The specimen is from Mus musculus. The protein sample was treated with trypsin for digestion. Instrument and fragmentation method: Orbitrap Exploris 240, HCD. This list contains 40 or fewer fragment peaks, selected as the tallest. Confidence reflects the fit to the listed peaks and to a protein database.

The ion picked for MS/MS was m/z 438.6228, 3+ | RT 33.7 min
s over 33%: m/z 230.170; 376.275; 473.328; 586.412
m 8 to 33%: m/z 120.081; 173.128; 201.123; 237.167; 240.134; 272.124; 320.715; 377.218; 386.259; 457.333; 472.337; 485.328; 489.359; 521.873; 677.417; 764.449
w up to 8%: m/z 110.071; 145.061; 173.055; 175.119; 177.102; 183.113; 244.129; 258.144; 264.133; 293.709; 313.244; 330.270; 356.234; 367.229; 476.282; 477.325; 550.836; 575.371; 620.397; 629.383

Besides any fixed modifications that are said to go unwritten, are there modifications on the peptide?
Yes, a TMT 6/10/11-plex tag on K5 and a TMT 6/10/11-plex tag on K8.

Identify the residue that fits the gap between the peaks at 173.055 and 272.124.
Gap of 99.069 observed, consistent with residue mass 99.068 for valine (V).

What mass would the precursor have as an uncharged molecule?
Computed: 1312.847 Da. Method: (m/z − 1.00728) × 3.

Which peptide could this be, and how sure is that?
#1 DGVVK[TMT6plex]PLK[TMT6plex], 0.99

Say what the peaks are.
y1 = 376.275; y2 = 489.359; y3 = 586.412; y3(2+) = 293.709; y4(2+) = 472.337; y5(2+) = 521.873; b2 = 173.055; b3 = 272.124; a2 = 145.061; a3 = 244.129; tag ion = 230.170

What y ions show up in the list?
y1, y2, y3, y4 and y5.

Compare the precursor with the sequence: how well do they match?
The deviation from the calculated m/z of 438.6234 is -1.4 ppm.